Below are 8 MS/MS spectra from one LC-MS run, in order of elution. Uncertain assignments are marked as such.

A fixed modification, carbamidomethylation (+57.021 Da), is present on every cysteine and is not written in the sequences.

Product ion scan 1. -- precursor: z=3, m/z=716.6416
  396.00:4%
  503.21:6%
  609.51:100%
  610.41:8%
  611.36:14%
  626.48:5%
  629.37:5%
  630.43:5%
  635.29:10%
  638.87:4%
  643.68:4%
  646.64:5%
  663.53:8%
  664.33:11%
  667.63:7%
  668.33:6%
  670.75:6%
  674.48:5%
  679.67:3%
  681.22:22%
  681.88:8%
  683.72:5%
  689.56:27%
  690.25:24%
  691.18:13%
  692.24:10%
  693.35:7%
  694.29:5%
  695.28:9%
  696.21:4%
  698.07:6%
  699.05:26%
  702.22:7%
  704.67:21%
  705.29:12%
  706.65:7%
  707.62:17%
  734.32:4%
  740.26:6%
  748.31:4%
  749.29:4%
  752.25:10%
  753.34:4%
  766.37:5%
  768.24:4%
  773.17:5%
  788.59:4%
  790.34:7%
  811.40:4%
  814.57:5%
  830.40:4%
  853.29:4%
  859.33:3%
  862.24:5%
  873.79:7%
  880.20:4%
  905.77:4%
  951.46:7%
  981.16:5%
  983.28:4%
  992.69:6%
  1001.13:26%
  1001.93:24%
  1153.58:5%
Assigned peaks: 503.21 (y5); 790.34 (y8 +TN(deam)A); 1153.58 (y11 +DFT); 699.05 (y14++ +GAD); 748.31 (y15++ +V); 752.25 (b6); 880.20 (b8 +GA); 690.25 (y14-NH3++ or y14-H2O++); 1001.13 (y19-H2O++ or b19++); 753.34 (b6 isotope)
Proposed sequence: EACEYVGADDFTTN(deam)AAEGVK (strong, 85%); or other (very weak, 15%)
Modifications: deamidation on N14
Monoisotopic mass: 2146.9001 Da
Precursor error: +1.3 ppm
Protein: Quaternary-amine-specific corrinoid protein (mtqC, P0DX07)
Residues whose order the peaks leave open: E1-Y5, G7-A8, D10-T12, T13-A15, A16-K20

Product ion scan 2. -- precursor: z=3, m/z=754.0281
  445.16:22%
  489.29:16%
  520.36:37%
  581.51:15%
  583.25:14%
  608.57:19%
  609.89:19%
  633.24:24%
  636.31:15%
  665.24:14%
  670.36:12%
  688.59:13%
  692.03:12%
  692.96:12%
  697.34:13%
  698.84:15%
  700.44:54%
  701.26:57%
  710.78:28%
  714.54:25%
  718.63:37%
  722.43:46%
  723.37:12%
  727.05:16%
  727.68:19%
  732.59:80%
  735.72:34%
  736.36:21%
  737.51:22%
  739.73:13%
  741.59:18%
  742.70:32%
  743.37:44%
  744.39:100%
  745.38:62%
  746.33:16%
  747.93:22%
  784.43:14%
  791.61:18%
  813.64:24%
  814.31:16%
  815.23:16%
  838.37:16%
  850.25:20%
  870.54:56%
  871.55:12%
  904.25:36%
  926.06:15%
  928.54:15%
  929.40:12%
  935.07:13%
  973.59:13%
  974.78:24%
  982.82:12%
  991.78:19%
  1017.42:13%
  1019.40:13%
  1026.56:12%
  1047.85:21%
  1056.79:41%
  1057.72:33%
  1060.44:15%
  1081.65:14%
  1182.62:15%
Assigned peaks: 520.36 (y4); 633.24 (y5 +I); 670.36 (b6); 700.44 (b13++); 870.54 (b16++ +NLI); 935.07 (b17++ +E); 991.78 (b18++ +I); 1056.79 (b19++ +M); 838.37 (b8-H2O); 747.93 (precursor-H2O+++)
Proposed sequence: VHSDCAEGAITEENLIEIMK via the M+1 peak (moderate, 75%); or other (very weak, 25%)

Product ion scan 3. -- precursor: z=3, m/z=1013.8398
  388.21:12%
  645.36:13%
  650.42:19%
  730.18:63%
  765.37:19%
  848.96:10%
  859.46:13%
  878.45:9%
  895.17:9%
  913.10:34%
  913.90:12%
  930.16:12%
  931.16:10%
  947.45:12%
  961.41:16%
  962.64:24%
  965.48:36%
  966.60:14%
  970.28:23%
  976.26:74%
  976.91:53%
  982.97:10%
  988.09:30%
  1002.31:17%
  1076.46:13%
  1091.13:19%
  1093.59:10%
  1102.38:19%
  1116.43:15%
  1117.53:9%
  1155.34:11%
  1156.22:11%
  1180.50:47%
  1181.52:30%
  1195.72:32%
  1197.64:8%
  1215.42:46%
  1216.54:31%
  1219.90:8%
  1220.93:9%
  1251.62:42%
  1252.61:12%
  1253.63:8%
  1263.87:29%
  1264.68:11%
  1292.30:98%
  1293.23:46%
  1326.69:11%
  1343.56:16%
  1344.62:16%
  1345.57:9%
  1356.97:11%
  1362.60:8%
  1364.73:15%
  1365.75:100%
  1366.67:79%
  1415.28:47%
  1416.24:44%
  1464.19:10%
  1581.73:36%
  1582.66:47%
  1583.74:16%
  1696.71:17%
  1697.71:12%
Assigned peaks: 388.21 (y4); 650.42 (y6 +YV); 765.37 (y7 +D); 878.45 (y8 +I); 965.48 (y9 +S); 1093.59 (y10 +Q); 1180.50 (y11 +S); 1251.62 (y12 +A); 1364.73 (y13 +L); 1581.73 (y15 +GC); 1696.71 (y16 +N(deam)); 848.96 (y16++); 913.10 (y17++ +K); 962.64 (y18++ +V); 1091.13 (y20++ +EQ); 1155.34 (y21++ +E); 1219.90 (y22++ +E); 1263.87 (y23++ +S); 1292.30 (y24++ +G); 1365.75 (y25++ +F); 1415.28 (y26++ +V); 1464.19 (y27++ +P); 976.26 (y27+++); 859.46 (b8); 1116.43 (b10 +EQ); 1215.42 (b11 +V); 1343.56 (b12 +K); 895.17 (b16++); 1195.72 (b22++); 1326.69 (b24++ +YV); 1362.60 (b25++ +A); 947.45 (y9-H2O); 1076.46 (y10-NH3); 730.18 (b7 or b13++); 970.28 (b9-H2O or y27-H2O+++); 966.60 (y9 isotope); 1117.53 (b10 isotope); 1181.52 (y11 isotope); 1216.54 (b11 isotope); 1252.61 (y12 isotope); 1344.62 (b12 isotope); 1697.71 (y16 isotope)
Proposed sequence: IPVFGSEEEQVKN(deam)GCLASQSIDYVALGK (strong, 95%)
Modifications: deamidation on N13
Monoisotopic mass: 3038.4907 Da
Precursor error: +2.3 ppm
Residues whose order the peaks leave open: E9-Q10, G14-C15, Y23-V24, L26-K28

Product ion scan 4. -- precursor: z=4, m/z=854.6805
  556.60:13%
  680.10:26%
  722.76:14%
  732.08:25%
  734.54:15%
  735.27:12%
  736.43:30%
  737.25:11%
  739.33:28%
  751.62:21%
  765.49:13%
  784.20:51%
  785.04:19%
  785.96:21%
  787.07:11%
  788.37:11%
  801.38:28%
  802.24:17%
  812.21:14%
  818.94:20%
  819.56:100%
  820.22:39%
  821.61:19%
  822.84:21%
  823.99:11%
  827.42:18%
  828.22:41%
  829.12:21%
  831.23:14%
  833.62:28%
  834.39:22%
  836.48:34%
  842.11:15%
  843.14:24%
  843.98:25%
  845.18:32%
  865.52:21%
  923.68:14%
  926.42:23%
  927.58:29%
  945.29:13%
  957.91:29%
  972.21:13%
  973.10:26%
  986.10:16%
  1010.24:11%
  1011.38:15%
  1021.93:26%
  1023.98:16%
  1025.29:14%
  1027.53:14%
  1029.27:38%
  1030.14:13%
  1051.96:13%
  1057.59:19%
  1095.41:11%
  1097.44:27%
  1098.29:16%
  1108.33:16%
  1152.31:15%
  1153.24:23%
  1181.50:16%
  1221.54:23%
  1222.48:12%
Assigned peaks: 926.42 (y8); 865.52 (y16++); 1029.27 (y19++ +LVD); 945.29 (b8); 1108.33 (b9 +Y); 1221.54 (b10 +L); 736.43 (b12++ +HL); 785.96 (b13++ +V); 986.10 (b17++); 1222.48 (b10 isotope)
Proposed sequence: RWESEGAEYLHLVDLDGAFDGKPQNLEVVK via the M+1 peak (very strong, 98%)
Modifications: none
Monoisotopic mass: 3413.6892 Da
Protein: 1-(5-phosphoribosyl)-5-[(5-phosphoribosylamino)methylideneamino] imidazole-4-carboxamide isomerase (hisA, A0ABT5US75)
Residues whose order the peaks leave open: R1-E8, L15-G17, A18-K22, P23-K30

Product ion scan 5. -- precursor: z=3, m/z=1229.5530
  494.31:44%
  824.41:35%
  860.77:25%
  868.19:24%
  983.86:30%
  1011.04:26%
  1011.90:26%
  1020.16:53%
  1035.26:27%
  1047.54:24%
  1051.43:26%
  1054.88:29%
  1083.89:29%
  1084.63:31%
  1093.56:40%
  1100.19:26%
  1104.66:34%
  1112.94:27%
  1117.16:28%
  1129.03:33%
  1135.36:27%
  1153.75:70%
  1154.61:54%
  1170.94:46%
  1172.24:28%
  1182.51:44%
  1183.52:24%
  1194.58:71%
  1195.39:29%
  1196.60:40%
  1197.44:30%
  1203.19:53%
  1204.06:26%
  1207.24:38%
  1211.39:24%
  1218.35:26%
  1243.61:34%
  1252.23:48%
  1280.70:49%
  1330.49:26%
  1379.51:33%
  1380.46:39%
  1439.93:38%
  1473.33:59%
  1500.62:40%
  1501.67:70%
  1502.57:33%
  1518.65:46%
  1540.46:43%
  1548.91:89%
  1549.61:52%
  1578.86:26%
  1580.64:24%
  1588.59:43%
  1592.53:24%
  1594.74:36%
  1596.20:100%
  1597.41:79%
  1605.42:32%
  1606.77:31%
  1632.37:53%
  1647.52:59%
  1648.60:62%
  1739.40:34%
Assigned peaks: 494.31 (y4); 1182.51 (y12); 1500.62 (y15 +GNM(ox)); 1647.52 (y16 +F); 824.41 (y16++); 1153.75 (y22++); 1203.19 (y23++ +V); 1548.91 (y30++); 1605.42 (y31++ +I); 1051.43 (b9); 1379.51 (b13); 1592.53 (b15 +NV); 860.77 (b16++ +Q); 1252.23 (b23++); 1596.20 (b31++); 1083.89 (b20-H2O++); 1112.94 (b21-NH3++ or b21-H2O++); 1280.70 (b24++ or b12); 1183.52 (y12 isotope); 1648.60 (y16 isotope)
Proposed sequence: DMNDIPHDIGTAVNVQSMVFGNM(ox)GDDSGTGVAFTR via the M+2 peak (strong, 90%)
Modifications: oxidation on M23
Monoisotopic mass: 3683.6290 Da
Residues whose order the peaks leave open: D1-D4, P6-I9, G10-A12, N14-V15, S17-V19, G21-M23, G24-V31, A32-R35

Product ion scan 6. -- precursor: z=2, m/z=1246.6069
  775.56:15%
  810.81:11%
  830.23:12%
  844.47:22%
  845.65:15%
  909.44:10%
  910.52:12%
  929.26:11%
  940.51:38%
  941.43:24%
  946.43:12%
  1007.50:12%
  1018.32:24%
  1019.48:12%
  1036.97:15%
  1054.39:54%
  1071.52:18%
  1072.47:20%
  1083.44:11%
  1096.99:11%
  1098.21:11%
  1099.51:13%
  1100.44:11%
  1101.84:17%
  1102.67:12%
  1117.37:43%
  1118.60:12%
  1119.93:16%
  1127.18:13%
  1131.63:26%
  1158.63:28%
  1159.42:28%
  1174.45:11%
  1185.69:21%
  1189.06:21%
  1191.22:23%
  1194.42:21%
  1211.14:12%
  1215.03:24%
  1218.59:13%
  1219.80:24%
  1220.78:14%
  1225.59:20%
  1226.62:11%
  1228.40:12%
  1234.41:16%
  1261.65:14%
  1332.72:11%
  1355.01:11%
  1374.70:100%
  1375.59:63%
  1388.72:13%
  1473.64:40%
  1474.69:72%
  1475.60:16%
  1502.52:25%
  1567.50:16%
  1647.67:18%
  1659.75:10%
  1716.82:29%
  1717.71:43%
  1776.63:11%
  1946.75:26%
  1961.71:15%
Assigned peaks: 844.47 (y8); 1071.52 (y10 +NI); 1158.63 (y11 +S); 1374.70 (y13 +ES); 1473.64 (y14 +V); 1659.75 (y15 +W); 1716.82 (y16 +G); 1946.75 (y18 +TE); 1054.39 (y19++ +C); 1018.32 (b9); 1117.37 (b10 +V); 1647.67 (b15); 1776.63 (b16 +E); 940.51 (y9-NH3); 1099.51 (b10-H2O); 1228.40 (b11-H2O); 845.65 (y8 isotope); 941.43 (y9-NH3 isotope); 1019.48 (b9 isotope); 1100.44 (b10-H2O isotope); 1375.59 (y13 isotope)
Proposed sequence: DGIVCTEGWVESSNIEALELAAK via the M+1 peak (very strong, 99%)
Modifications: only the fixed ones
Monoisotopic mass: 2490.1948 Da
Protein: 1-(5-phosphoribosyl)-5-[(5-phosphoribosylamino)methylideneamino] imidazole-4-carboxamide isomerase (hisA, A0ABT5US75)
Residues whose order the peaks leave open: D1-V4, T6-E7, E11-S12, N14-I15, A17-K23

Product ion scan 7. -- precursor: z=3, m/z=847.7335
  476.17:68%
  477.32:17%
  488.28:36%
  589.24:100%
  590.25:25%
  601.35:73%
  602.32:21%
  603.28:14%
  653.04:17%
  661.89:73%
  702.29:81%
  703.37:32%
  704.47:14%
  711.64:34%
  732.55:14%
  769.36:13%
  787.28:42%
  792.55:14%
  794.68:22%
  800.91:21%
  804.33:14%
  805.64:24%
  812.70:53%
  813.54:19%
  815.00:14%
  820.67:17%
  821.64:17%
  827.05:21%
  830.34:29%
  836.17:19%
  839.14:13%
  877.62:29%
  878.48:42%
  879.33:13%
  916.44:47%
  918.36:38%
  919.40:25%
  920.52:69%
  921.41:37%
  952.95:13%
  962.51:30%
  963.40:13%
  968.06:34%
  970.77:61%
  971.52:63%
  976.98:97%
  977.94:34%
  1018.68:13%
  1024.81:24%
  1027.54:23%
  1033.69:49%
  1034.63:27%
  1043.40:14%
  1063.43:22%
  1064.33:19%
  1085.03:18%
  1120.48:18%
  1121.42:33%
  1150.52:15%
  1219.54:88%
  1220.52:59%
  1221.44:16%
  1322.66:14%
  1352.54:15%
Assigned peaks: 476.17 (y4); 589.24 (y5 +I); 702.29 (y6 +L); 916.44 (y8 +DV); 1063.43 (y9 +F); 1150.52 (y10 +S); 1322.66 (y12 +N(deam)G); 661.89 (y12++); 711.64 (y13++ +V); 812.70 (y15++ +SD); 970.77 (y18++ +GEM); 1027.54 (y19++ +I); 488.28 (b5); 601.35 (b6 +I); 787.28 (b8 +GE); 918.36 (b9 +M); 1120.48 (b11 +SD); 1219.54 (b12 +V); 920.52 (b18++); 976.98 (b19++ +L); 1033.69 (b20++ +I); 968.06 (b19-H2O++); 769.36 (b8-H2O or y14++); 477.32 (y4 isotope); 590.25 (y5 isotope); 602.32 (b6 isotope); 703.37 (y6 isotope); 919.40 (b9 isotope); 1064.33 (y9 isotope); 1220.52 (b12 isotope)
Proposed sequence: SGVMLIGEMSDVN(deam)GSFDVLIDDAR (strong, 95%)
Modifications: deamidation on N13
Monoisotopic mass: 2540.1775 Da
Precursor error: +0.5 ppm
Residues whose order the peaks leave open: S1-L5, G7-E8, S10-D11, N13-G14, D17-V18, D21-R24

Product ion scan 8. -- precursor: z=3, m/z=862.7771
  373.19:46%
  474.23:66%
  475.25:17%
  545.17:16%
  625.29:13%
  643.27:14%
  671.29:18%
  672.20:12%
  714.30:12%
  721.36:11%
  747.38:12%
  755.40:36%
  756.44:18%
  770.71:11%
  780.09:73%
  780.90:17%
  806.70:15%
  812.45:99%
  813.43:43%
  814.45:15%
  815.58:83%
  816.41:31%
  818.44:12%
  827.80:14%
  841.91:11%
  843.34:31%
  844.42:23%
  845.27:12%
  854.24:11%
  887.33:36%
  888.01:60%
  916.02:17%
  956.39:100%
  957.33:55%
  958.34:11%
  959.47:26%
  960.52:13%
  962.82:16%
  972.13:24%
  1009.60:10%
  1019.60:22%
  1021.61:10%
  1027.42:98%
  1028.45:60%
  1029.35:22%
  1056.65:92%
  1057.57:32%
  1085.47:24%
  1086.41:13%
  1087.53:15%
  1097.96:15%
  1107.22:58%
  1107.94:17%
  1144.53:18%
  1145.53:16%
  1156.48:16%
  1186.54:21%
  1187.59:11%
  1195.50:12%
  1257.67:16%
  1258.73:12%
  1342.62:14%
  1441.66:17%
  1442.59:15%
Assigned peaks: 373.19 (y3 +PEK); 474.23 (y4 +T); 545.17 (y5 +A); 755.40 (y7 +PL); 812.45 (y8 +G); 959.47 (y9 +F); 1087.53 (y10 +Q); 1144.53 (y11 +G); 780.09 (y15++); 815.58 (y16++ +A); 972.13 (y19++ +AEI); 643.27 (b6); 714.30 (b7 +A); 843.34 (b8 +E); 956.39 (b9 +I); 1027.42 (b10 +A); 1195.50 (b12 +PA); 1342.62 (b13 +F); 1441.66 (b14 +V); 721.36 (b14++); 887.33 (b17++ +GQF); 916.02 (b18++ +G); 1056.65 (b21++ +PLA); 1107.22 (b22++ +T); 1019.60 (y20-H2O++); 625.29 (b6-H2O); 475.25 (y4 isotope); 756.44 (y7 isotope); 813.43 (y8 isotope); 957.33 (b9 isotope); 960.52 (y9 isotope); 1028.45 (b10 isotope); 1442.59 (b14 isotope)
Proposed sequence: EGDEVIAEIAPAFVGQFGPLATPEK via the M+1 peak (very strong, 99%)
Modifications: none
Monoisotopic mass: 2584.3061 Da
Residues whose order the peaks leave open: E1-I6, P11-A12, P19-L20, P23-K25

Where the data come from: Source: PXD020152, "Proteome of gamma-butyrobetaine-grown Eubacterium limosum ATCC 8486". Sample from Eubacterium limosum. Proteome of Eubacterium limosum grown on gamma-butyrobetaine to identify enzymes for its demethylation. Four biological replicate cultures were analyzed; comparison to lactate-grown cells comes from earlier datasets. Sample conditions: strain: ATCC 8486; genome: CP019962.1; material: cells; treatment: gamma-butyrobetaine as growth substrate; dose: 50 mM; medium: defined anaerobic low salt medium. Protease for the digest: trypsin. Spectra from Orbitrap Fusion. MS2 resolution: low (0.5 m/z tolerance).